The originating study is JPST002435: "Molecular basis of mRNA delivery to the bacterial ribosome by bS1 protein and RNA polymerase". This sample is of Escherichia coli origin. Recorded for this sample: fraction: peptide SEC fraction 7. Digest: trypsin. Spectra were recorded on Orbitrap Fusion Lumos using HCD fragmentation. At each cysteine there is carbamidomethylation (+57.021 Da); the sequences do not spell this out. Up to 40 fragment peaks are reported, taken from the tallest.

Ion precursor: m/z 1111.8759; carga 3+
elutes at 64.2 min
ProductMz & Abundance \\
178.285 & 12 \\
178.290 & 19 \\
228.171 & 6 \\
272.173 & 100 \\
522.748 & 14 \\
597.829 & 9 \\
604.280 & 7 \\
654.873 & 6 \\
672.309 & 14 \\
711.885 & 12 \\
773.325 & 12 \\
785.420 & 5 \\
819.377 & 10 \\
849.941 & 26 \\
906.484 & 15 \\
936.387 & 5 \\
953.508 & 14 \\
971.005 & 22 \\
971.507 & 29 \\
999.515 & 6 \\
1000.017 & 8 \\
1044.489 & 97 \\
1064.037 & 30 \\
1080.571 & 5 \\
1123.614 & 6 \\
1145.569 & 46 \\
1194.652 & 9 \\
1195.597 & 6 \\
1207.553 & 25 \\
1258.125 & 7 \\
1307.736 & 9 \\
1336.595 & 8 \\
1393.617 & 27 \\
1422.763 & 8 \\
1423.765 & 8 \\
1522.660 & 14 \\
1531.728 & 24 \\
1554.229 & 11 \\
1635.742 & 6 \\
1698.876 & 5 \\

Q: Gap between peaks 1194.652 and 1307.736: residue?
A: The spacing comes out at 113.084. That corresponds to leucine or isoleucine (L/I), residue mass 113.084.

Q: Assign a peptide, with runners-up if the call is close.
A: VKPIRDEDGLAIDFEIEGEYPQFGNNDPR, 0.99

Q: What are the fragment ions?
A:
  228.171 b2
  272.173 y2
  522.748 y9²⁺
  597.829 b11²⁺
  604.280 y10²⁺
  672.309 y6
  711.885 b13²⁺
  785.420 b14²⁺
  819.377 y7
  849.941 b15²⁺
  906.484 b16²⁺
  953.508 b8
  971.005 b17²⁺
  971.507 b17²⁺+i
  999.515 b18²⁺
  1000.017 b18²⁺+i
  1044.489 y9
  1064.037 b19²⁺
  1123.614 b10
  1145.569 b20²⁺
  1194.652 b11
  1207.553 y10
  1258.125 b22²⁺
  1307.736 b12
  1336.595 y11
  1393.617 y12
  1422.763 b13
  1423.765 b13+i
  1522.660 y13
  1531.728 b27²⁺
  1635.742 y14
  1698.876 b15